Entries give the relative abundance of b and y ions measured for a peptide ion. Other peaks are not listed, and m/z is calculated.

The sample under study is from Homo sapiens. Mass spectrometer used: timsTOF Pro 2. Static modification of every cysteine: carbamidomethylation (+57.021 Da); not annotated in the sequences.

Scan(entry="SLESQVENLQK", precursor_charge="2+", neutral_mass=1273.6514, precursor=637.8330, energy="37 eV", mass=[502.298, 545.257, 631.341, 730.409, 858.468, 945.500, 1074.543], i=[493, 250, 416, 999, 361, 825, 472], ann=["y4", "b5", "y5", "y6", "y7", "y8", "y9"])

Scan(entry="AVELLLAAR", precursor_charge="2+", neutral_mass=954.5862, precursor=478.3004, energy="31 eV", mass=[300.155, 413.239, 430.277, 526.324, 543.361, 639.408, 781.482, 785.488], i=[162, 999, 551, 367, 727, 375, 646, 426], ann=["b3", "b4", "y4", "b5", "y5", "b6", "b8", "y7"])

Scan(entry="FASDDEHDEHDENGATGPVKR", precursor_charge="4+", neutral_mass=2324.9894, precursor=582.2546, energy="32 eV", mass=[393.235, 402.282, 499.335, 556.357, 572.291, 592.218, 640.821, 657.404, 728.441, 762.856, 771.274, 785.463, 799.785, 831.385, 835.303, 899.506, 917.327, 962.864, 1028.548, 1046.370, 1143.575], i=[404, 274, 533, 316, 658, 424, 539, 999, 342, 518, 471, 269, 606, 119, 419, 248, 543, 98, 197, 274, 290], ann=["y8^2", "y3", "y4", "y5", "y11^2", "b10^2", "y12^2", "y6", "y7", "y14^2", "b13^2", "y8", "b14^2", "y15^2", "b15^2", "y9", "b8", "b18^2", "y10", "b9", "y11"])

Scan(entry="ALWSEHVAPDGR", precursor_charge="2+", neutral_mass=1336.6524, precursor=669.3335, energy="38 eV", mass=[232.140, 444.220, 515.257, 587.282, 614.326, 724.341, 751.385, 823.410, 880.427, 894.447, 967.459, 1106.526, 1153.538], i=[899, 866, 955, 910, 366, 621, 755, 855, 999, 888, 688, 344, 422], ann=["y2", "y4", "y5", "b5", "y6", "b6", "y7", "b7", "y8", "b8", "y9", "b10", "y10"])

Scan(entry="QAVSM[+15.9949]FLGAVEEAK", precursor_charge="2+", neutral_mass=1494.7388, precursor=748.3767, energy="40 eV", mass=[299.171, 347.193, 386.203, 476.235, 533.239, 575.304, 646.341, 680.307, 703.362, 816.446, 850.413, 921.450, 963.515, 1020.518, 1110.550, 1149.561, 1197.582, 1296.650], i=[468, 549, 404, 381, 277, 381, 202, 208, 999, 294, 185, 266, 485, 237, 294, 421, 312, 185], ann=["b3", "y3", "b4", "y4", "b5", "y5", "y6", "b6", "y7", "y8", "b8", "b9", "y9", "b10", "y10", "b11", "y11", "y12"])

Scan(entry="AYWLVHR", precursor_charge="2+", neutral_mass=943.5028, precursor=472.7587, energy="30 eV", mass=[312.178, 411.246, 524.330, 534.271, 710.410, 873.473], i=[408, 403, 999, 152, 544, 105], ann=["y2", "y3", "y4", "b4", "y5", "y6"])

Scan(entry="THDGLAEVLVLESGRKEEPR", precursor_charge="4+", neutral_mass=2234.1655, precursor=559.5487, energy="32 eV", mass=[201.111, 272.172, 411.162, 468.743, 479.757, 524.246, 530.257, 544.278, 595.283, 600.820, 650.354, 658.352, 706.896, 724.326, 756.431, 820.952, 823.394, 936.479, 941.523], i=[400, 466, 338, 891, 292, 456, 518, 733, 435, 999, 425, 312, 845, 574, 804, 292, 942, 312, 230], ann=["y3^2", "y2", "b4", "b9^2", "y8^2", "b5", "y4", "y9^2", "b6", "y10^2", "y11^2", "y5", "y12^2", "b7", "y13^2", "y14^2", "b8", "b9", "y17^2"])

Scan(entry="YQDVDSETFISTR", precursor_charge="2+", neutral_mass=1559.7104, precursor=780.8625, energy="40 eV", mass=[292.129, 363.199, 407.156, 476.283, 506.225, 621.251, 623.351, 708.284, 724.399, 853.441, 938.374, 940.473, 1055.500, 1085.442, 1154.569, 1198.526, 1269.596, 1397.654], i=[999, 555, 901, 424, 797, 118, 340, 307, 496, 320, 248, 307, 705, 215, 496, 124, 914, 65], ann=["b2", "y3", "b3", "y4", "b4", "b5", "y5", "b6", "y6", "y7", "b8", "y8", "y9", "b9", "y10", "b10", "y11", "y12"])

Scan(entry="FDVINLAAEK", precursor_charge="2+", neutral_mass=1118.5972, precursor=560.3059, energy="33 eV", mass=[263.103, 276.155, 347.193, 362.171, 418.230, 531.314, 589.298, 645.357, 702.382, 758.441, 857.509, 972.536], i=[796, 351, 341, 228, 228, 267, 406, 475, 158, 999, 406, 485], ann=["b2", "y2", "y3", "b3", "y4", "y5", "b5", "y6", "b6", "y7", "y8", "y9"])

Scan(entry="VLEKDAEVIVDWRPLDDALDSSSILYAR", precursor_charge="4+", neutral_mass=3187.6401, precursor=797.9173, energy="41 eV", mass=[409.219, 522.303, 884.472, 896.465, 896.484, 997.556, 1011.511, 1033.034], i=[999, 843, 326, 363, 318, 155, 237, 340], ann=["y3", "y4", "b8", "y16^2", "y8", "b9", "y9", "b18^2"])

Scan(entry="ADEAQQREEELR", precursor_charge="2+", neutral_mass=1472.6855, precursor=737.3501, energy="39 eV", mass=[288.203, 316.114, 387.151, 417.246, 515.210, 546.288, 675.331, 799.369, 1057.454, 1186.497], i=[999, 527, 426, 500, 666, 620, 638, 379, 407, 768], ann=["y2", "b3", "b4", "y3", "b5", "y4", "y5", "b7", "b9", "b10"])